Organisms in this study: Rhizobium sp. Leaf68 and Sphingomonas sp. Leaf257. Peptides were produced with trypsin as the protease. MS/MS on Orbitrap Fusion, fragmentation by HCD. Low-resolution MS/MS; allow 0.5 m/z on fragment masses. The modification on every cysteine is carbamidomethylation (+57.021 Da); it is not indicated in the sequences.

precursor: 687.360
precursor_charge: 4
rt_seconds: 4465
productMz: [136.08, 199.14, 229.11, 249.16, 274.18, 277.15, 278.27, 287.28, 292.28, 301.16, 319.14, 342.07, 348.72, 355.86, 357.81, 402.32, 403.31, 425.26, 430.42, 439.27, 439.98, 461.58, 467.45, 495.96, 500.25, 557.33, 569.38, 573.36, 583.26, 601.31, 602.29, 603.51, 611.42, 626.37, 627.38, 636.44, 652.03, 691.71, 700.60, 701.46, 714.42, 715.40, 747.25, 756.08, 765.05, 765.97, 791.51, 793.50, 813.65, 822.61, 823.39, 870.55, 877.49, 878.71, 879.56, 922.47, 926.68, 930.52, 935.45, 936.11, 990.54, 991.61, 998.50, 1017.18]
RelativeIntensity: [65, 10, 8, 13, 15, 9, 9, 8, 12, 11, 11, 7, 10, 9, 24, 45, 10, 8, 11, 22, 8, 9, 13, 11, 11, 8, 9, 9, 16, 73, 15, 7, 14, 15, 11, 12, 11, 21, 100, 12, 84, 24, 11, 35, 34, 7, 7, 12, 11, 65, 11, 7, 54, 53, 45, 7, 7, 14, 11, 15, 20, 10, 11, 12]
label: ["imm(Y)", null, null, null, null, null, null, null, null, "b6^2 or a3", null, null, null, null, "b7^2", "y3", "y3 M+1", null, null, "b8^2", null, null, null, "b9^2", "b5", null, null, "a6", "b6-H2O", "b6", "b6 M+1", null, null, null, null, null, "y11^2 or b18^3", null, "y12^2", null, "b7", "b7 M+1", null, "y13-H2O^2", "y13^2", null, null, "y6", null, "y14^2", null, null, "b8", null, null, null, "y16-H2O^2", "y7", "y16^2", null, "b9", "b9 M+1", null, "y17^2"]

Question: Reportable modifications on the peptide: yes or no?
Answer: Negative.

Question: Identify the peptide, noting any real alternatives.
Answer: RATGNTLYILDEPTTGLHFEDVRK, confident

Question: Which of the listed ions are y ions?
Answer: y3, y6, y7, y12, y13, y14, y16 and y17.

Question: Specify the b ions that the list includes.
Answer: b5, b6, b7, b8 and b9.